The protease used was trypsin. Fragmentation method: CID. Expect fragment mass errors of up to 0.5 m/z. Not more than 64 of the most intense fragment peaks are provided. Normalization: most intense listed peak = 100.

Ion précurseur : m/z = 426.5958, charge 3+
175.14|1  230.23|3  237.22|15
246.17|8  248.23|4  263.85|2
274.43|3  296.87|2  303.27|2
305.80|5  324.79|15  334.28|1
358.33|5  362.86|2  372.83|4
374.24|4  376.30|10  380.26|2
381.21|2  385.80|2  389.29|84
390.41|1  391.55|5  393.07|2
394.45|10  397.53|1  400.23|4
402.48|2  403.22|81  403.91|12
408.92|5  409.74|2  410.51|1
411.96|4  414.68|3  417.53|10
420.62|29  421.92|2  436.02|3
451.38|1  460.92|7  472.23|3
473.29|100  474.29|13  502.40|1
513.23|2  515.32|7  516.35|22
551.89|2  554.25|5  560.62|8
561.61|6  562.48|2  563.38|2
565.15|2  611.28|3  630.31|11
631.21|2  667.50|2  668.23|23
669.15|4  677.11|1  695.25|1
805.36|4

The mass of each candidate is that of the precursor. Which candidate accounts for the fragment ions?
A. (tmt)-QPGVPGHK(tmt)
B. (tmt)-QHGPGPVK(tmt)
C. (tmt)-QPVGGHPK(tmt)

(C)

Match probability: 99%
Ion assignments: {"y1 +K(tmt)": 376.30, "y2 +P": 473.29, "y2^2": 237.22, "y4 +GH": 667.50, "y5^2 +G": 362.86, "y7^2 +PV": 460.92, "b3 +(tmt)-QPV": 554.25, "b4 +G": 611.28, "b5 +G": 668.23, "b6 +H": 805.36, "b6^2": 403.22, "b6-H2O^2": 394.45, "precursor-H2O^3": 420.62, "y2 M+1": 474.29, "b5 M+1": 669.15}